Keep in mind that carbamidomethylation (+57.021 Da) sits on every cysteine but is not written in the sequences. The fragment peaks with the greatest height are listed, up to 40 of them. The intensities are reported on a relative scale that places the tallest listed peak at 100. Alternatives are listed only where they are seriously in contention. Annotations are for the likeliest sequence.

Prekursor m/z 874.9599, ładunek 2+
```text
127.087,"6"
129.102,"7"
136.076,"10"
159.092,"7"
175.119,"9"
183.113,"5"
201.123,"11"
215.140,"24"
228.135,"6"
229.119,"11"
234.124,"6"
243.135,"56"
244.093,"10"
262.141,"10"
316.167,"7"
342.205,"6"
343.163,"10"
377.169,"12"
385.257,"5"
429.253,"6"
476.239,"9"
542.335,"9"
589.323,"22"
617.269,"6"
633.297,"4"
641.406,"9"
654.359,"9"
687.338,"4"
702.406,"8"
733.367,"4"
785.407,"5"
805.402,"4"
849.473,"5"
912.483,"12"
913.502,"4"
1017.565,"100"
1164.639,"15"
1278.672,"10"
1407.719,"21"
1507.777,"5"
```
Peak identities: {"y2": 262.141, "y3": 377.169, "y4": 476.239, "y5": 589.323, "y6": 702.406, "y7": 849.473, "y9": 1017.565, "y10": 1164.639, "y11": 1278.672, "y12": 1407.719, "b2": 243.135, "b3": 342.205, "y1-H2O": 129.102, "a2": 215.140, "int(EV-CO)": 201.123, "int(EV)": 229.119, "int(EN)": 244.093, "int(FPA)": 316.167, "int(VEN)": 343.163, "int(PAFI)": 429.253, "int(PAFIL)": 542.335, "int(PAFILV)": 641.406}
Likeliest peptide: IEVENFPAFILVDDK, firm
Elemental formula: C82H125N17O25
Monoisotopic mass: 1747.9033 Da
Intensity explained: 77%
Bonds covered: 11 of 14
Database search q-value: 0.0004
Neutral mass: 1747.905 Da

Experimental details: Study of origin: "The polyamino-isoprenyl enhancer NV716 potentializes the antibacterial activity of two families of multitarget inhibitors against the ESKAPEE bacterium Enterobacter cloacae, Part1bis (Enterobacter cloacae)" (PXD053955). The sample originates from Enterobacter cloacae. Sample conditions: strain: ATCC 23355; material: cell lysate; extract: streptavidin enrichment of click-labelled proteins. Proteolytic enzyme: trypsin. Tandem mass spectra were obtained on Q Exactive Plus. Note that fragments of known charge are reported as if singly charged.